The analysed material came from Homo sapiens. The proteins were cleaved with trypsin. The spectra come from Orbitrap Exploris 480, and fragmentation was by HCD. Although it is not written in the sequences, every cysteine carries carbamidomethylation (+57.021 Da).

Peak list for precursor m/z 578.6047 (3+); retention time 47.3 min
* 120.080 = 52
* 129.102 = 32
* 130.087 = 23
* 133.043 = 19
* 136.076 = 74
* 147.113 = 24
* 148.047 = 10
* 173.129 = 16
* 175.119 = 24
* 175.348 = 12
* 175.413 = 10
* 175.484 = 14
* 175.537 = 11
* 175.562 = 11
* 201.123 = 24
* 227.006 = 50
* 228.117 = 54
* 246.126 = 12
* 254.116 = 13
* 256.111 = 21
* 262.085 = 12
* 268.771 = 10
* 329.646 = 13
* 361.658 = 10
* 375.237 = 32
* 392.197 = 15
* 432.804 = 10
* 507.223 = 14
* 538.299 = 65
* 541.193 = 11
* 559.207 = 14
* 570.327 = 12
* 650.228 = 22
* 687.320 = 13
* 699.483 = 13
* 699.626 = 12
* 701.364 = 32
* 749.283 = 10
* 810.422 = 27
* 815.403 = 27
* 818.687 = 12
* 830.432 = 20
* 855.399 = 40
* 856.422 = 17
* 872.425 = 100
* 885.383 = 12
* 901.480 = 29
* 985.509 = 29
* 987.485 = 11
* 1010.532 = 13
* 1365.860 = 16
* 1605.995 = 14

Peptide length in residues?
The peptide is 14 residues long.

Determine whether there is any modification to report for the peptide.
No, none to report.

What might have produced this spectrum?
VETCCVIGNYYSLR
Assignment confidence: secure, 98%

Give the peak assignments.
175.119: y1 | 375.237: y3 | 538.299: y4 | 701.364: y5 | 815.403: y6 | 872.425: y7 | 985.509: y8 | 650.228: b5 | 855.399: y7-NH3 | 201.123: a2 | 262.085: internal TC | 133.043: Imm-C(cam) | 136.076: Imm-Y